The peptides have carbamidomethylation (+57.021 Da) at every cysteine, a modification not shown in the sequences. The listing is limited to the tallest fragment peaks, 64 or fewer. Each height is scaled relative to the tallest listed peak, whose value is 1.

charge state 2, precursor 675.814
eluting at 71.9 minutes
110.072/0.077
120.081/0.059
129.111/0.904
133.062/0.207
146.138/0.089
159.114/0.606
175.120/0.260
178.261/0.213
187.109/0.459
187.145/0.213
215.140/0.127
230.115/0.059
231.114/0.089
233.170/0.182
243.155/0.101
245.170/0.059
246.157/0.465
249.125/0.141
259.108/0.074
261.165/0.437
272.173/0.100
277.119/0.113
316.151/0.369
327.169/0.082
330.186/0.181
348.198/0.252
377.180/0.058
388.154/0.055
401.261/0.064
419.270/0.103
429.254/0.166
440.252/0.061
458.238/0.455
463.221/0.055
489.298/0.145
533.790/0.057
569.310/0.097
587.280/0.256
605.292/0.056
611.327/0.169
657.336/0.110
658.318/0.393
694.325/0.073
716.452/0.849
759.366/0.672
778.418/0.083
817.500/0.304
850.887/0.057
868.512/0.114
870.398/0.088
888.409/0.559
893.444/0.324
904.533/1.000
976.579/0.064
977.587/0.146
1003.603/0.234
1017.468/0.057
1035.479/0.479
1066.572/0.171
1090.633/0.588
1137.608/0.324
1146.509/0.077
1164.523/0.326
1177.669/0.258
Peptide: SVEFETAEPDAR
Confidence: almost certain
Theoretical neutral mass: 1349.6099 Da; Bond coverage: 9 of 11; Organism: Rhizobium etli; Observed mass: 1349.613 Da
Peak annotations:
ion	m/z
y1	175.120
y2	246.157
y4	458.238
y5	587.280
y6	658.318
y7	759.366
y8	888.409
y9	1035.479
y10	1164.523
b2	187.109
b3	316.151
b4	463.221
y8-H2O	870.398
y9-H2O	1017.468
y10-H2O	1146.509
a2	159.114
F immonium	120.081

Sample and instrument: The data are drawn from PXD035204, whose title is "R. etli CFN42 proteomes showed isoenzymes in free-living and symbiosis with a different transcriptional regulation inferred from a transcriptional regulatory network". The sample was taken from Rhizobium etli CFN 42. The sample: strain: CFN42; material: bacteroids from root nodules; setting: symbiosis with Phaseolus vulgaris; time: 18 days post-inoculation. Cleaved with trypsin. Run on LTQ, fragmented with HCD.